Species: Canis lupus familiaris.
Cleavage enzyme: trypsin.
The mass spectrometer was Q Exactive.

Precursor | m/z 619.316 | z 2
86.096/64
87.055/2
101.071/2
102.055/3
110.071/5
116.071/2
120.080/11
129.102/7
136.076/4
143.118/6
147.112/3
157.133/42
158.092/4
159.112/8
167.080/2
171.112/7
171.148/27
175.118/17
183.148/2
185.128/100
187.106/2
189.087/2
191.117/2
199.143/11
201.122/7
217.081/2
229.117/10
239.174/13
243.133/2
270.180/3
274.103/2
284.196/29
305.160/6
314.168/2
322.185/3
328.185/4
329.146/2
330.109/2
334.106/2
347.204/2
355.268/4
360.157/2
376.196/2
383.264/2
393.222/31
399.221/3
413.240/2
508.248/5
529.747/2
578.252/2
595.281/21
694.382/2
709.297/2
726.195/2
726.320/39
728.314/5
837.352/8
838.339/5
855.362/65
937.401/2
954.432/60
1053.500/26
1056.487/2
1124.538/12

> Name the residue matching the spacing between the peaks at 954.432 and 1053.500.
The step is 99.068; valine (V) has residue mass 99.068 and matches it.

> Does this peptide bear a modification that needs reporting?
No, none.

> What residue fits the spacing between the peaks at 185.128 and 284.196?
Gap 99.068: valine (V), residue mass 99.068.

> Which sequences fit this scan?
- IAVVEMSDAFR (99%)

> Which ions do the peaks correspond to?
y1	175.118
y2	322.185
y3	393.222
y4	508.248
y5	595.281
y6	726.320
y7	855.362
y8	954.432
y9	1053.500
y10	1124.538
b2	185.128
b3	284.196
b4	383.264
y1-NH3	158.092
y2-NH3	305.160
y3-NH3	376.196
y5-NH3	578.252
y6-NH3	709.297
y7-H2O	837.352
y7-NH3	838.339
y8-NH3	937.401
a2	157.133
a4	355.268
int(AV-CO)	143.118
int(AV)	171.112
int(VV-CO)	171.148
int(VV)	199.143
int(VE-CO)	201.122
int(VE)	229.117
int(AVV)	270.180
int(SDA)	274.103
int(VVE)	328.185
int(MSD)	334.106
int(VEM)	360.157
int(AVVE)	399.221
imm. L/I	86.096
imm. E	102.055
imm. F	120.080

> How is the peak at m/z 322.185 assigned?
The annotation at m/z 322.185 is y2, which stands for the last 2 residues (FR), charge 1+.